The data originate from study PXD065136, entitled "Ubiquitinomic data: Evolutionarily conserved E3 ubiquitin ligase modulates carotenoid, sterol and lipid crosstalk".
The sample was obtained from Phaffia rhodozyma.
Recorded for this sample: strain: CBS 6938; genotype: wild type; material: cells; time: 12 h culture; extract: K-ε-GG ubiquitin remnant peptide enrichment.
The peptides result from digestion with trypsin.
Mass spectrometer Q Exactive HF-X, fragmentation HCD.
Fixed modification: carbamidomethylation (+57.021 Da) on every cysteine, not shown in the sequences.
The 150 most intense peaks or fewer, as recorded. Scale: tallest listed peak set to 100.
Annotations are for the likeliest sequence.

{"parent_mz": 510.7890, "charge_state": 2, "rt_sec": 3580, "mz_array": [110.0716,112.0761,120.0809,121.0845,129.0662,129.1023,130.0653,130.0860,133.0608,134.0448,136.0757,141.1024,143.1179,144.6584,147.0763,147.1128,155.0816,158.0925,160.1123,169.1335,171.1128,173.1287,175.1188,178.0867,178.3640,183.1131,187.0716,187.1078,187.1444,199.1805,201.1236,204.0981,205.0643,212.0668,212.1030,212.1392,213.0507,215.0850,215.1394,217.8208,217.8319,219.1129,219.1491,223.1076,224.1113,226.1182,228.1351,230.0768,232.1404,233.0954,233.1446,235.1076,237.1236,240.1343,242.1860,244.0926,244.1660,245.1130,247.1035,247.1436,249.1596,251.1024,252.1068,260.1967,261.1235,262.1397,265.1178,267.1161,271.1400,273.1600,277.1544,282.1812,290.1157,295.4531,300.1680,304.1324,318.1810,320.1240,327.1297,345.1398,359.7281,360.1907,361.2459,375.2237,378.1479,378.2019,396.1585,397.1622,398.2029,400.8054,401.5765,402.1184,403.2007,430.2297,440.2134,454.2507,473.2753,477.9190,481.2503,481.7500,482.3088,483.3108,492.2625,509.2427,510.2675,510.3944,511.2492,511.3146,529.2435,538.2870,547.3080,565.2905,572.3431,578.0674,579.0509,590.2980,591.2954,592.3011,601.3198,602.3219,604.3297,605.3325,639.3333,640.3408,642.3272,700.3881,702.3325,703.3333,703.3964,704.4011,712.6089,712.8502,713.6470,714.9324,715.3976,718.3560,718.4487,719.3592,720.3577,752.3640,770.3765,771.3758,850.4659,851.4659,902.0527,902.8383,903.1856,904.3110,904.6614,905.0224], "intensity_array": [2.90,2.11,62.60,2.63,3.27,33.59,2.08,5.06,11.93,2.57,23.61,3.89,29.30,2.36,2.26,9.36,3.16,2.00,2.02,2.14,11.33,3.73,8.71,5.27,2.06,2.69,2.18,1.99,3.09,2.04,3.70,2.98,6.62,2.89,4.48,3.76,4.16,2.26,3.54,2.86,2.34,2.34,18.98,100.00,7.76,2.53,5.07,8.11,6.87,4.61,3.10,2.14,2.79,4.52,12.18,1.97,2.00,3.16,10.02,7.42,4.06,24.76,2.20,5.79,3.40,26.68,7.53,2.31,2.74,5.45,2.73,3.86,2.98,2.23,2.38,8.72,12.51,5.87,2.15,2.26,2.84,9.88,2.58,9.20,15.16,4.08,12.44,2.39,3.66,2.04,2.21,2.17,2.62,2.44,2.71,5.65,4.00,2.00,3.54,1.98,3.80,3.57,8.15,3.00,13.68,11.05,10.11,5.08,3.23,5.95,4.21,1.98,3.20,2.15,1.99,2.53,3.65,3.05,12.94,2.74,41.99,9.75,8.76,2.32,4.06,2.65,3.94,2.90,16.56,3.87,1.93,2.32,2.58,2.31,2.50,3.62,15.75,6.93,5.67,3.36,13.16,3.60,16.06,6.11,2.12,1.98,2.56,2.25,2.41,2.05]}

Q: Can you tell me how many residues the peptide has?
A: A total of 10 residues.

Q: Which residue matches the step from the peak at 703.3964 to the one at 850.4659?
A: Peak-to-peak difference 147.0695; matches phenylalanine (F), residue mass 147.0684.

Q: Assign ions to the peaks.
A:
120.0809 → immonium F
121.0845 → immonium F isotope
129.1023 → y1-H2O
130.0860 → y1-NH3
143.1179 → a2
147.1128 → y1
171.1128 → b2
242.1860 → y2-H2O
244.0926 → internal GGE
260.1967 → y2
300.1680 → b3-H2O
318.1810 → b3
345.1398 → internal GGET
361.2459 → y3
473.2753 → y9-H2O++
547.3080 → y5
604.3297 → y6
605.3325 → y6 isotope
642.3272 → b7-H2O
703.3964 → y7
704.4011 → y7 isotope
850.4659 → y8
851.4659 → y8 isotope

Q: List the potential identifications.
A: GIFVGGETIK
Confidence: very high